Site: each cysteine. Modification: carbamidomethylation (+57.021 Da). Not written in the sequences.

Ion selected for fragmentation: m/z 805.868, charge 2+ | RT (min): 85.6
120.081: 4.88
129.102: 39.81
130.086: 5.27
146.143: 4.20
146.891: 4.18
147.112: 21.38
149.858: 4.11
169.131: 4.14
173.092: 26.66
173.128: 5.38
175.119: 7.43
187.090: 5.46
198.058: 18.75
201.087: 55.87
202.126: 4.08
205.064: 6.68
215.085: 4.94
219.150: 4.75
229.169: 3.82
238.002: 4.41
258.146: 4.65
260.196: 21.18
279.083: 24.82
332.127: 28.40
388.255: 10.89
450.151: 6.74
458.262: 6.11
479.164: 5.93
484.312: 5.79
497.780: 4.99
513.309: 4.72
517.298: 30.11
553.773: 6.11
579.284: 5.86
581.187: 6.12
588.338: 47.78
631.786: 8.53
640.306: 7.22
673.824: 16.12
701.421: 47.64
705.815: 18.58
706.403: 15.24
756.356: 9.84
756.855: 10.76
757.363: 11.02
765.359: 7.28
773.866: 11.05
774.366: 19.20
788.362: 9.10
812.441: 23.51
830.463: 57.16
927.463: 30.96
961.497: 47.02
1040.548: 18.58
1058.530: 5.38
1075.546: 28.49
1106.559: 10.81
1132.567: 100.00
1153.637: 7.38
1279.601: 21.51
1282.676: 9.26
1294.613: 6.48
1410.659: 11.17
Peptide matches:
1. AEMM(ox)GNMELAEQLK (confident)
Modifications: oxidation on M4; Molecular formula: C65H111N17O24S3; Calculated mass: 1609.7150 Da; Matched intensity: 70%; Cleavages seen: 12 of 13; From protein: CWF19-like protein 2 (CWF19L2, Q2TBE0); Protein's organism: Homo sapiens
Fragment annotation: 129.102 = y1-H2O, 130.086 = y1-NH3, 147.112 = y1, 173.092 = a2, 201.087 = b2, 205.064 = M(ox)G internal, 260.196 = y2, 279.083 = MM(ox) internal, 332.127 = b3, 388.255 = y3, 450.151 = MM(ox)GN internal, 479.164 = b4, 517.298 = y4, 588.338 = y5, 631.786 = y11-NH3++, 640.306 = y11++, 701.421 = y6, 773.866 = prec-CH4SO++, 774.366 = prec-CH4SO++ iso1, 812.441 = y7-H2O, 830.463 = y7, 961.497 = y8, 1058.530 = y9-NH3, 1075.546 = y9, 1132.567 = y10, 1279.601 = y11, 1410.659 = y12

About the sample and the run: Source organism: Homo sapiens. Recorded for this sample: strain: HEK293T; material: cells. Protease: trypsin. Fragment ions were generated by HCD.